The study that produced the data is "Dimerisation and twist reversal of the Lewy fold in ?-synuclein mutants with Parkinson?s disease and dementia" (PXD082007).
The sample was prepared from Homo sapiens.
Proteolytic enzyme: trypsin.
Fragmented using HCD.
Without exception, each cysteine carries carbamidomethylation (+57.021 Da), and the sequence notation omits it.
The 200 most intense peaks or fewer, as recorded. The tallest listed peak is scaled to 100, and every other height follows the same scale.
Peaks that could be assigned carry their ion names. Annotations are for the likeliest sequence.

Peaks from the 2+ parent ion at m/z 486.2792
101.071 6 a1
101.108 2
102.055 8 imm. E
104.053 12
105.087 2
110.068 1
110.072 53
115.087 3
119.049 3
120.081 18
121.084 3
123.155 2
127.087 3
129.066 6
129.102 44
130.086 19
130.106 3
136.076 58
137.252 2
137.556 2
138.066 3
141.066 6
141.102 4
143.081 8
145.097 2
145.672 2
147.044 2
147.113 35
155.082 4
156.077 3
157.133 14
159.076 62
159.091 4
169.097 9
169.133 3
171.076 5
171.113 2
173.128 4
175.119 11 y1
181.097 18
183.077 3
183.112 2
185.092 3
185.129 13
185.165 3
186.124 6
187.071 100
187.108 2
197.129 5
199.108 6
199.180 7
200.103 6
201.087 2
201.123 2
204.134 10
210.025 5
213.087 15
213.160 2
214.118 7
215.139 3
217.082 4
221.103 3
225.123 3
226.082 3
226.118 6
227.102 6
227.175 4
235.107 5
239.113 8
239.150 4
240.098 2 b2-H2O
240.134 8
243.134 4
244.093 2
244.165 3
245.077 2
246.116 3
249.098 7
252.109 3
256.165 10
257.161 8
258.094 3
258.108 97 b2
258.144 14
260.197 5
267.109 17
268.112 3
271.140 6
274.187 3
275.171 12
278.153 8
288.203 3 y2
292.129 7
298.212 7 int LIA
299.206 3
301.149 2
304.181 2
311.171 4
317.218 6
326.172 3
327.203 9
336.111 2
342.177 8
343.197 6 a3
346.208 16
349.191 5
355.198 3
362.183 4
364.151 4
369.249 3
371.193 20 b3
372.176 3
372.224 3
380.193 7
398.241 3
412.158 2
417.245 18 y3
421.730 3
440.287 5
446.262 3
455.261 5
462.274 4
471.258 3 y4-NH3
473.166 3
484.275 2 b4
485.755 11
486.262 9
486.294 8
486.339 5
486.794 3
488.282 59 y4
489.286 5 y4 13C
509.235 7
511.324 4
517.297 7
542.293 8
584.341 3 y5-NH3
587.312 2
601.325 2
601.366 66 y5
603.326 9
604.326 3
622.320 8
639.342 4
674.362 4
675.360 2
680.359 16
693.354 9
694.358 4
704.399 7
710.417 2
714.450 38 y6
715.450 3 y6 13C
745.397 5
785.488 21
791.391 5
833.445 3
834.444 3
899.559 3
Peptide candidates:
  QELIAELR [0.99]
Modified residues: none
Monoisotopic mass: 970.5447 Da
Error: -0.9 ppm
Backbone bonds with an ion: 6 of 7
Measured neutral mass: 970.544 Da
Peptide ends: one end was not made by the enzyme